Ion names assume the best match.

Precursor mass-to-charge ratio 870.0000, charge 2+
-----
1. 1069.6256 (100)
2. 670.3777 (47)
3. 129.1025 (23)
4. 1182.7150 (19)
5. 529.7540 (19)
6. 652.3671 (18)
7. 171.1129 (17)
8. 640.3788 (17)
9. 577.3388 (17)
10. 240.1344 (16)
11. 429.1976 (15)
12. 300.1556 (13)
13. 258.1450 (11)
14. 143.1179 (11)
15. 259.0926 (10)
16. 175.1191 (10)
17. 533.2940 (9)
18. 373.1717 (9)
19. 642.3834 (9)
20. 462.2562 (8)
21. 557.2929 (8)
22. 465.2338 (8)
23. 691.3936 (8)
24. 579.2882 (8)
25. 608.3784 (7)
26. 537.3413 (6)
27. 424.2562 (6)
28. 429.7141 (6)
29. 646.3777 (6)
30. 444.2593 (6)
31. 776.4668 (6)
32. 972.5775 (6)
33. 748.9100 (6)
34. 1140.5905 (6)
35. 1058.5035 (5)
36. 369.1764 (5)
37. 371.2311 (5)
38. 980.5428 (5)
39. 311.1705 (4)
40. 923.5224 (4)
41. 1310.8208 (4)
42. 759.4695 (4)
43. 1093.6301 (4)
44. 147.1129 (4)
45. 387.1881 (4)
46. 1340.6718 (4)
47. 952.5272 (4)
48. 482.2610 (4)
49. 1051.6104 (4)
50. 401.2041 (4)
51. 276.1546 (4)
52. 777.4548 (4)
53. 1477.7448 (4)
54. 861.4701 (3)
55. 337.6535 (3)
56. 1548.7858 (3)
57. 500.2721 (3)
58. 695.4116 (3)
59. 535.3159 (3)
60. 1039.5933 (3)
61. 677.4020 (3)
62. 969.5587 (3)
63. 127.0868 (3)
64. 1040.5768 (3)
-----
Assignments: 129.1025 [y1-H2O+], 143.1179 [a2+], 147.1129 [y1+], 171.1129 [b2+], 258.1450 [y2-H2O+], 259.0926 [internal EE], 276.1546 [y2+], 300.1556 [b3+], 311.1705 [internal PGGV], 369.1764 [internal EEK-H2O], 371.2311 [internal EKL], 387.1881 [internal EEK], 401.2041 [a4+], 424.2562 [internal PGGVL], 429.1976 [b4+], 462.2562 [y4+], 482.2610 [b10-NH3++], 500.2721 [internal LEEK], 533.2940 [y5+], 535.3159 [y11++], 537.3413 [internal PGGVLL], 557.2929 [b5+], 642.3834 [a6+], 646.3777 [y6+], 652.3671 [b6-H2O+], 670.3777 [b6+], 972.5775 [y10+], 980.5428 [b10+], 1051.6104 [y11-H2O+], 1069.6256 [y11+], 1093.6301 [b11+], 1182.7150 [y12+]
First choice: GLEEKLPGGVLLASVEK (0.99)
Modifications: none
Calculated mass: 1737.9877 Da
Explained intensity: 66%
Cleavages seen: 12 of 16
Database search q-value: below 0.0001
Species: Frankia alni
Precursor neutral mass: 1737.985 Da

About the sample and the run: The sample material stems from Frankia alni ACN14a. The sample: strain: ACN14a. Digestion was done with trypsin. Analysis was carried out on Q Exactive.